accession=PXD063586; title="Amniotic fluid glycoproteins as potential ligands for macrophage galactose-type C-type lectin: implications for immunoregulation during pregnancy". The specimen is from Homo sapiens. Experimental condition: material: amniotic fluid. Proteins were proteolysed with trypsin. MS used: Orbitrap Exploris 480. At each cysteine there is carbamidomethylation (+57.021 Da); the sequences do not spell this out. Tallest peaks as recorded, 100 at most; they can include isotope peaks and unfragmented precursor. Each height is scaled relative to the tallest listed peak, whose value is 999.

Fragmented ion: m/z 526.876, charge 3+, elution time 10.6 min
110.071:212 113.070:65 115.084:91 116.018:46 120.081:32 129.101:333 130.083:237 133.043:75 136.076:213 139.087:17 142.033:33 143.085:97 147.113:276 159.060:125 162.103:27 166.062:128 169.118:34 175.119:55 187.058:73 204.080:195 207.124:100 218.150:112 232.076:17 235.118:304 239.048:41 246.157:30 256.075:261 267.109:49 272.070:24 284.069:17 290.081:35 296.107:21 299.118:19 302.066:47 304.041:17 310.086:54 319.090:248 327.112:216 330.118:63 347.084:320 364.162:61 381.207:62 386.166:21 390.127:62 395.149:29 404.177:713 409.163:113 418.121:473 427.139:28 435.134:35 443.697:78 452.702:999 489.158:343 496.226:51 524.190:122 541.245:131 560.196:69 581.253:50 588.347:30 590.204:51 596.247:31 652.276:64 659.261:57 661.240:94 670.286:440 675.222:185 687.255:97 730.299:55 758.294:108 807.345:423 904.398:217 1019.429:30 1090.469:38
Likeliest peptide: (+26.02)-CCAAADPHECYAK, probability 0.90
Calculated mass: 1577.6061 Da
Explained intensity: 76%
Protein match: Albumin (ALB, P02768)
Residues: 384-396
Protein's organism: Homo sapiens
Neutral mass: 1577.606 Da
Ion assignments:
mz,ion
110.071,imm(H)
129.101,y1-H2O
133.043,imm(C(cam))
136.076,imm(Y)
147.113,y1
159.060,a1
204.080,internal-CA-CO
207.124,internal-PH-CO
218.150,y2
232.076,internal-CA
235.118,internal-PH
267.109,internal-HE
272.070,internal-EC-H2O
290.081,internal-EC
319.090,a2
347.084,b2
364.162,internal-PHE
390.127,a3
404.177,y6²⁺
418.121,b3
427.139,internal-HEC
443.697,y7-H2O²⁺
452.702,y7²⁺
489.158,b4
524.190,internal-PHEC
541.245,y4
560.196,b5
581.253,y10²⁺
590.204,internal-HECY
652.276,y5-H2O
670.286,y5
675.222,b6
687.255,internal-PHECY
758.294,internal-PHECYA
807.345,y6
904.398,y7
1019.429,y8
1090.469,y9